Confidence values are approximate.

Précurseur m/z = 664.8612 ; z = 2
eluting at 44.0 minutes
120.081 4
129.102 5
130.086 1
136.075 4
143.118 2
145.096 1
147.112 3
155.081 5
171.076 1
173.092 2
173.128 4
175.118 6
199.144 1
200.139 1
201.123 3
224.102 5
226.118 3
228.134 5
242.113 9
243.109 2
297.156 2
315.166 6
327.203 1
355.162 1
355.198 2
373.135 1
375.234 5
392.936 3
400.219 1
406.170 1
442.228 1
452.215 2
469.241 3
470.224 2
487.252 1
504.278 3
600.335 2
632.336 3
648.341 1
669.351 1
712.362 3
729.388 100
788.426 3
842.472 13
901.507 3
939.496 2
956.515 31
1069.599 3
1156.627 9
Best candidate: ATSLNIPQESIR 0.99
Formula: C56H97N17O20
Calculated mass: 1327.7096 Da
Intensity explained: 83%
Cleavages seen: 9 of 11
Protein's organism: Schistosoma mansoni
Fragment ions:
145.096: a2
155.081: b2-H2O
173.092: b2
173.128: internal SL-CO
175.118: y1
200.139: internal LN-CO
201.123: internal SL
226.118: internal PQ
228.134: internal LN
242.113: b3-H2O
297.156: internal SLN-H2O
315.166: internal SLN
355.162: internal PQE
355.198: b4-H2O
375.234: y3
469.241: b5-H2O
470.224: b5-NH3
487.252: b5
504.278: y4
600.335: b6
632.336: y5
712.362: y6-NH3
729.388: y6
842.472: y7
939.496: y8-NH3
956.515: y8
1069.599: y9
1156.627: y10

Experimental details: Sample: Schistosoma mansoni. The proteins had been digested by trypsin. Instrument for these spectra: Q Exactive HF.